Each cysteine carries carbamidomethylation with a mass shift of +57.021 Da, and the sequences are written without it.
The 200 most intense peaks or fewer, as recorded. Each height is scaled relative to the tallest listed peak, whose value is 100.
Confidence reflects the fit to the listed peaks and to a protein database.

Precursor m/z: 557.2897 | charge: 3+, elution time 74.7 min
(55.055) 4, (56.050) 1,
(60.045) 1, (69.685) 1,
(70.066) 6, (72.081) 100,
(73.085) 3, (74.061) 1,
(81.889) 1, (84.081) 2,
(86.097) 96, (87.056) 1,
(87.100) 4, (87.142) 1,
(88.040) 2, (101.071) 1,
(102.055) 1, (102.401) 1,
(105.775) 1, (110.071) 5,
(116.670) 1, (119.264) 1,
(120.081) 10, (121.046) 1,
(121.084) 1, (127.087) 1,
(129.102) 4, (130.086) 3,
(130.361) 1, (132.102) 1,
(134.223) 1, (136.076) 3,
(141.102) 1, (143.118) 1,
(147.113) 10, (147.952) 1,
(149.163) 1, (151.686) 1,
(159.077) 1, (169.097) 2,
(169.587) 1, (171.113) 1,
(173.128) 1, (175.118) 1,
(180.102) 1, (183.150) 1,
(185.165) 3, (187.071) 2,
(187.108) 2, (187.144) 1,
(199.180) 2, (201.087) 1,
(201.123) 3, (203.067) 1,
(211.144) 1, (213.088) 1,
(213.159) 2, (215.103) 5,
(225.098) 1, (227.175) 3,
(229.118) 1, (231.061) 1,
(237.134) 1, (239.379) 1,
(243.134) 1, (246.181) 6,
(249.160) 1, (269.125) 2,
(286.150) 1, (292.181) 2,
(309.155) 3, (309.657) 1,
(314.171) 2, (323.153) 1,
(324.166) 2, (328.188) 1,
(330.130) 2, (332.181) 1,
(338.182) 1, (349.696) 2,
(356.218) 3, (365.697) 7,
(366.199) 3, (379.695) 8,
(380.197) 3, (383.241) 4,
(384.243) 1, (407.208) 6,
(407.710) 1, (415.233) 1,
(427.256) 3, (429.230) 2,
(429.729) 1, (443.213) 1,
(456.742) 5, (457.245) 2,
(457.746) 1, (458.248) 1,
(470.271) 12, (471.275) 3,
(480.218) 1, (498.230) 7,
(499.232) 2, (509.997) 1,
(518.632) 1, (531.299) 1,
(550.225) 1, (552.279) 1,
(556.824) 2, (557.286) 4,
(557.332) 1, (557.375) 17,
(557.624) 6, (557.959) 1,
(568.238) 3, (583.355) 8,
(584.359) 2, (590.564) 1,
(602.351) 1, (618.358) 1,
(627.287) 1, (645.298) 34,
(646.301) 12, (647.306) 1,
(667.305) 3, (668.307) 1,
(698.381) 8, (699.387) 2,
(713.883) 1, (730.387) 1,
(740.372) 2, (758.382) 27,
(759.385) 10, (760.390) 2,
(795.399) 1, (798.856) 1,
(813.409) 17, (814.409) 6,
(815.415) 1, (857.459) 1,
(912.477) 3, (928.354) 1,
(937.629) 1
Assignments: 147.113: y1 | 74.061: y1(2+) | 246.181: y2 | 383.241: y3 | 470.271: y4 | 583.355: y5 | 292.181: y5(2+) | 698.381: y6 | 349.696: y6(2+) | 813.409: y7 | 407.208: y7(2+) | 912.477: y8 | 456.742: y8(2+) | 286.150: b2 | 498.230: b4 | 645.298: b5 | 323.153: b5(2+) | 758.382: b6 | 379.695: b6(2+) | 857.459: b7 | 429.230: b7(2+) | 129.102: y1-18 | 130.086: y1-17 | 795.399: y7-18 | 269.125: b2-17 | 480.218: b4-18 | 627.287: b5-18 | 740.372: b6-18 | 102.055: a1 | 730.387: a6 | 557.286: precursor(3+) | 173.128: int LS-28 | 185.165: int LV-28 | 187.108: int VD-28 | 201.123: int LS | 203.067: int DD-28 | 213.088: int PD | 213.159: int LV | 215.103: int VD | 225.098: int SH | 229.118: int DL | 231.061: int DD | 237.134: int HV | 324.166: int SHV | 328.188: int LVD | 330.130: int VDD | 338.182: int LSH | 443.213: int LVDD | 60.045: S immonium | 70.066: P immonium | 72.081: V immonium | 84.081: K-17 immonium | 86.097: L/I immonium | 88.040: D immonium | 110.071: H immonium | 120.081: F immonium | 73.085: V immonium+i | 87.100: L/I immonium+i | 121.084: F immonium+i | 380.197: b6(2+)+i | 384.243: y3+i | 407.710: y7(2+)+i | 429.729: b7(2+)+i | 457.245: y8(2+)+i | 457.746: y8(2+)+2i | 458.248: y8(2+)+3i | 471.275: y4+i | 499.232: b4+i | 557.624: precursor(3+)+i | 557.959: precursor(3+)+2i | 584.359: y5+i | 646.301: b5+i | 647.306: b5+2i | 699.387: y6+i | 759.385: b6+i | 760.390: b6+2i | 814.409: y7+i | 815.415: y7+2i
First choice: ERPDFLVDDLSHVK
How sure: 99%
PTMs: none | Elemental formula: C74H116N20O24 | Monoisotopic mass: 1668.8471 Da | Error: +0.1 ppm | Bond coverage: 11 of 13

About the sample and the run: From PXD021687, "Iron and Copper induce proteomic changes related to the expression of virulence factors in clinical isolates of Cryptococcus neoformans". The biological source of the sample is Cryptococcus neoformans VNI. Conditions of this sample: strain: clinical isolate 2807 (VNI); material: cytoplasmic protein extract of yeast cells; medium: minimal medium. The protein sample was treated with trypsin for digestion. What were the spectra measured on? Q Exactive HF.